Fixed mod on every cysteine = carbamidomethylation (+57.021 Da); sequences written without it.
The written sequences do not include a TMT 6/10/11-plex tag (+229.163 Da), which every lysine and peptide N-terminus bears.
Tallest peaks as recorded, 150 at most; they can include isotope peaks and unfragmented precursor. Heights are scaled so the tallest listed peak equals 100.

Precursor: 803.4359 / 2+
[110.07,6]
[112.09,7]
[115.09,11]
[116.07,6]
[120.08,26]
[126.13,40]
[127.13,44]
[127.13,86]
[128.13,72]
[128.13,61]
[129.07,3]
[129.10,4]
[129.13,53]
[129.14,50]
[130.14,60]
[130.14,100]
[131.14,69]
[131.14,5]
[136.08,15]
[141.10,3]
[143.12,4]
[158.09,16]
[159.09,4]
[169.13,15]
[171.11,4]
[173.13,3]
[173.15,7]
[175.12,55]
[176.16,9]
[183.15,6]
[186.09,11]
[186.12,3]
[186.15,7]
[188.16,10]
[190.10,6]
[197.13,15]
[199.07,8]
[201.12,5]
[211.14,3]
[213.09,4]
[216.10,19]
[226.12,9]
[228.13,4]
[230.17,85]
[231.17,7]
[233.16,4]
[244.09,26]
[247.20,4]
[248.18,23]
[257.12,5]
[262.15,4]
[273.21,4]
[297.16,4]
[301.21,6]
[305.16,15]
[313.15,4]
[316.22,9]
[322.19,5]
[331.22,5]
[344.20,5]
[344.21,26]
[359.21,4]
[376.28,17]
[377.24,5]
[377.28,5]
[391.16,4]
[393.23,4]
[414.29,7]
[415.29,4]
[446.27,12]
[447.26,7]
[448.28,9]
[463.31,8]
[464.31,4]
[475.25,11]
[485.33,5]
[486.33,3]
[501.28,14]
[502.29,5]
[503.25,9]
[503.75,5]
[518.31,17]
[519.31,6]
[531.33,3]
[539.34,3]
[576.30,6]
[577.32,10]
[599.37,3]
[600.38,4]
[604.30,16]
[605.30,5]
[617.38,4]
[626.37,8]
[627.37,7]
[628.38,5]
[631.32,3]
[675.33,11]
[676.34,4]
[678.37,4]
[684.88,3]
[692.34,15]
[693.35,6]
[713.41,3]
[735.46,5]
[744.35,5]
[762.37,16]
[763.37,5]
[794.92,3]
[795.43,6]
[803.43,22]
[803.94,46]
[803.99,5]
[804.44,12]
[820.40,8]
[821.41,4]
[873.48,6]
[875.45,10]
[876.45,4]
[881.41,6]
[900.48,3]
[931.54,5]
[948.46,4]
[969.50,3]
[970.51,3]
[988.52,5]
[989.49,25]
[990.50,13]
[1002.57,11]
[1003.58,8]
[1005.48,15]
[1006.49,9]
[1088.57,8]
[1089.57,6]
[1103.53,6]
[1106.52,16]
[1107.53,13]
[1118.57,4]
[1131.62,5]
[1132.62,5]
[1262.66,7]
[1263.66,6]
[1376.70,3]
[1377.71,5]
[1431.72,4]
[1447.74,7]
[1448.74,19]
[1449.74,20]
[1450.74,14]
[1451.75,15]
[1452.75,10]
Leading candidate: NMEASLNVPVFR (prob. 99%)
Mods: only the fixed ones | Explained intensity: 61% | Cleavages seen: 10 of 11 | Organism: Synechococcus elongatus | Measured neutral mass: 1604.857 Da
Fragment ions: 130.14 is reporter ion, 127.13 is reporter ion, 230.17 is cleaved tag, 128.13 is reporter ion, 131.14 is reporter ion, 128.13 is reporter ion, 130.14 is reporter ion, 175.12 is y1, 129.13 is reporter ion, 129.14 is reporter ion, 127.13 is reporter ion, 126.13 is reporter ion, 344.21 is b1, 120.08 is immonium F, 989.49 is b7, 803.43 is p 2+, 518.31 is y4, 604.30 is b3, 158.09 is y1-NH3, 762.37 is b5, 305.16 is y2-NH3, 501.28 is y4-NH3, 990.50 is b7 13C, 1002.57 is y9, 475.25 is b2, 675.33 is b4, 875.45 is b6, 316.22 is a1, 1088.57 is b8, 1003.58 is y9 13C, 231.17 is cleaved tag 13C, 447.26 is a2, 112.09 is immonium R-NH3, 1262.66 is y11, 576.30 is a3, 519.31 is y4 13C, 795.43 is p-NH3 2+ 13C, 1089.57 is b8 13C, 1263.66 is y11 13C, 763.37 is b5 13C, 744.35 is b5-H2O, 502.29 is y4-NH3 13C, 322.19 is y2, 931.54 is y8, 131.14 is reporter ion, 1131.62 is y10, 605.30 is b3 13C, 1132.62 is y10 13C, 344.20 is int PVF, 617.38 is y5, 876.45 is b6 13C, 676.34 is b4 13C, 794.92 is p-NH3 2+
Likely also present: FAEDQQGLALPQSYANAAER/3 at m/z 803.41, with 448.28 is b2, 577.32 is b3, 631.32 is y6, 692.34 is b4, 820.40 is b5, 881.41 is y8, 948.46 is b6, 1005.48 is b7, 1106.52 is y10, 1118.57 is b8

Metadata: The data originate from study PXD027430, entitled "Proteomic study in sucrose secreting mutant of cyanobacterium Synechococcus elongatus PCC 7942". The sample derives from Synechococcus elongatus PCC 7942 = FACHB-805. Proteomic analysis of a Synechococcus elongatus PCC 7942 strain engineered for inducible sucrose secretion, to see how sucrose export changes the proteome. Samples were TMT-labelled and pooled, so the single run holds several conditions mixed together. Recorded for this sample: strain: PCC 7942. enzyme=trypsin. The spectra were recorded on Q Exactive HF.